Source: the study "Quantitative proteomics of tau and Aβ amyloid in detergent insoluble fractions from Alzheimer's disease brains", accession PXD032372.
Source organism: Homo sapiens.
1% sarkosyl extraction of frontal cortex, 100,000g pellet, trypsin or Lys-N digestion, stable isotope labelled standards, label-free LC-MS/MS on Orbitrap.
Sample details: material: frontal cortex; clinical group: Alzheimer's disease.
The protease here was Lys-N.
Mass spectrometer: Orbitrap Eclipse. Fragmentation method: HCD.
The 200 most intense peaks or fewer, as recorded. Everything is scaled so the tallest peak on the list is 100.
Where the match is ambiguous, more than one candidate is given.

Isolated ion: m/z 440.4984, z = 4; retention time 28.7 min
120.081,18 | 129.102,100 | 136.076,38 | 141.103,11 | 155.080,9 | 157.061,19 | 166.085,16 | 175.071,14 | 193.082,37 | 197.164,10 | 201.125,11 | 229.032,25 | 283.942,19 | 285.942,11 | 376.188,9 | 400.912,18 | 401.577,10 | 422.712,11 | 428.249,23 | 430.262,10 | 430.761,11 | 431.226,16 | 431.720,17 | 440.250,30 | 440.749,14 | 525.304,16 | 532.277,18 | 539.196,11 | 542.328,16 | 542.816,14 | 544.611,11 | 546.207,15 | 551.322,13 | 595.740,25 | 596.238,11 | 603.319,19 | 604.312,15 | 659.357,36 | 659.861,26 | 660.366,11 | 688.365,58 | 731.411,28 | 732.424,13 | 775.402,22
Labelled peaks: 659.357 [y(12)^2], 731.411 [y(7)], 659.861 [y(12)^2 13C], 603.319 [y(6)], 532.277 [y(5)], 542.816 [y(10)-NH3^2], 551.322 [y(10)^2], 660.366 [y(12)^2 13C2], 430.761 [y(8)^2 13C], 430.262 [y(8)^2]
Match: KEALSEEIKKAQRTGA
Confidence: 0.90
Explained intensity: 21% | Bond coverage: 6 of 15 | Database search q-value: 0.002 | Species: Homo sapiens | Order not shown by the fragments: K1-L4, S5-E6, E7-I8, Q12-A16